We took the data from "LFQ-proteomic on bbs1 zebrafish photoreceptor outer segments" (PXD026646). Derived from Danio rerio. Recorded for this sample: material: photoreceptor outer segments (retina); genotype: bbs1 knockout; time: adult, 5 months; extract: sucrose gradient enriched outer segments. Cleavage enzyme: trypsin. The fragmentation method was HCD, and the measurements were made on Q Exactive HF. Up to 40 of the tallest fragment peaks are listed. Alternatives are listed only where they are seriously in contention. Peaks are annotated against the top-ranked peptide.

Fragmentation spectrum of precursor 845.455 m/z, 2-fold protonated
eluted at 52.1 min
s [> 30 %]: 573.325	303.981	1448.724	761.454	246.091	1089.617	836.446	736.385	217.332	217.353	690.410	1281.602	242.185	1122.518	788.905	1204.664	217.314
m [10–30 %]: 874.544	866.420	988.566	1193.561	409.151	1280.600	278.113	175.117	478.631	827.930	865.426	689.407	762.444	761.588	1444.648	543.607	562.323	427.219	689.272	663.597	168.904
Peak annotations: 175.117 is y1 +R; 690.410 is y6; 761.454 is y7 +A; 874.544 is y8 +L; 988.566 is y9 +N; 1089.617 is y10 +T; 1204.664 is y11 +D; 1448.724 is y13 +DE; 788.905 is y14^2 +K; 242.185 is b2 +LK; 836.446 is precursor-18^2
Ranked matches:
* LKDEDTNLASTTIIR - 99%
Mods: none | Matched intensity: 36% | From protein: Arrestin 3a, retinal (X-arrestin) isoform X1 (arr3a, A0AC58GJK7) | Protein positions: 361-375 | Protein's organism: Danio rerio | Measured neutral mass: 1688.895 Da | Order not shown by the fragments: D3-E4, S10-I14
Likely interfering peptide: MNYSAEQEYPDLTK, charge 2, m/z 844.88; its peaks: 246.091 is b2; 409.151 is b3; 573.325 is y5; 736.385 is y6; 865.426 is y7; 1122.518 is y9; 1193.561 is y10; 1280.600 is y11